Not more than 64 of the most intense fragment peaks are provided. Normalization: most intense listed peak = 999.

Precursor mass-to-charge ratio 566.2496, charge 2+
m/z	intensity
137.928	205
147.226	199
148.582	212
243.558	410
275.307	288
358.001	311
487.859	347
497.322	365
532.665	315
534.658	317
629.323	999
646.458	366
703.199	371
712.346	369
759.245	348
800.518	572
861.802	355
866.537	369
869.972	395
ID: DGDTNPDEIR
Match confidence: weak
Annotation:
629.323	y5

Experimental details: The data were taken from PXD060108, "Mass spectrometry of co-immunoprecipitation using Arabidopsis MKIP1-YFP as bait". The sample was taken from Arabidopsis thaliana. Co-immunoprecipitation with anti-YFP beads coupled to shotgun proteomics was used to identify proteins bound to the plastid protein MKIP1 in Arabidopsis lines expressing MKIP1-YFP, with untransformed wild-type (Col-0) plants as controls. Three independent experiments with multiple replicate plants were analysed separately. The sample: strain: Col-0; extract: anti-YFP co-immunoprecipitate. Proteolysis: trypsin. The measurements were made on Q Exactive. Fragment m/z values are singly charged equivalents where a charge could be assigned, and as recorded otherwise.